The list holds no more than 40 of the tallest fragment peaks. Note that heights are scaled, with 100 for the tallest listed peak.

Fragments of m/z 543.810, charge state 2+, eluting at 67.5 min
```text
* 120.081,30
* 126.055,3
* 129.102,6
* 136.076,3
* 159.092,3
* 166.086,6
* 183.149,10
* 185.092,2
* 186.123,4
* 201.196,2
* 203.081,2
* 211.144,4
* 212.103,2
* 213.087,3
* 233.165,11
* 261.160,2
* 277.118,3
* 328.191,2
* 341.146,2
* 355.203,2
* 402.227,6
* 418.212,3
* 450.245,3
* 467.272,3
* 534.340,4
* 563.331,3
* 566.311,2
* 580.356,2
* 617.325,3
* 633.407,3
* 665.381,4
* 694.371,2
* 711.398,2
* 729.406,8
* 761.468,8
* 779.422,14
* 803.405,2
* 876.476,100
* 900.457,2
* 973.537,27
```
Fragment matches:
120.081 imm(F)
166.086 y1
183.149 a2
211.144 b2
212.103 internal-PN
467.272 internal-PNVR
566.311 y4
580.356 internal-PNVRI
665.381 y5
711.398 internal-PNVRIM
779.422 y6
876.476 y7
973.537 y8
Sequence: LPPNVRIMF (99%)
PTMs: none | Formula: C51H83N13O11S | Explained intensity: 68% | Backbone bonds with an ion: 6 of 8 | Protein match: Cytoplasmic dynein 1 heavy chain 1 (DYNC1H1, Q14204) | Protein positions: 2335-2343 | Stretches of unproven order: R6-M8

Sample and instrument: The sample was taken from Homo sapiens. Conditions of this sample: material: lung tumor tissue; clinical group: non-small cell lung carcinoma; extract: MHC class I immunoprecipitation (W6/32), eluted peptides. The experiment did not involve protease digestion of the sample. Spectrometer: orbitrap.